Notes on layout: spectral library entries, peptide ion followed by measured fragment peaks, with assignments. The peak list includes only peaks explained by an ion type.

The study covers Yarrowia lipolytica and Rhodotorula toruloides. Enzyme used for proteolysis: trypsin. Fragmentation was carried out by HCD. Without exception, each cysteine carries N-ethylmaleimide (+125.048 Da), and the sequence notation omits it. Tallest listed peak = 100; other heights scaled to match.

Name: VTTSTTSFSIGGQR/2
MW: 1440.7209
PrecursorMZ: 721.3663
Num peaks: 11
201.123 26 b2
284.159 27 b3-H2O
417.223 39 y4
617.338 38 y6
621.308 27 y12^2+
764.405 58 y7
851.433 82 y8
952.478 100 y9
1053.528 46 y10
1140.560 56 y11
1241.591 55 y12
Posterior probability: 99%

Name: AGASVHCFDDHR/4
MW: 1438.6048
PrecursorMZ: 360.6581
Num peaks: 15
110.070 64 Imm-H
120.080 14 Imm-F
129.065 15 b2
156.591 5 y2^2+
158.091 8 y1-NH3
175.118 36 y1
306.156 14 internal SVH-H2O
312.176 100 y2
324.166 13 internal SVH
427.209 17 y3
527.712 40 y7^2+
542.231 8 y4
620.760 12 y9^2+
689.300 13 y5
917.354 48 y6
Posterior probability: 99%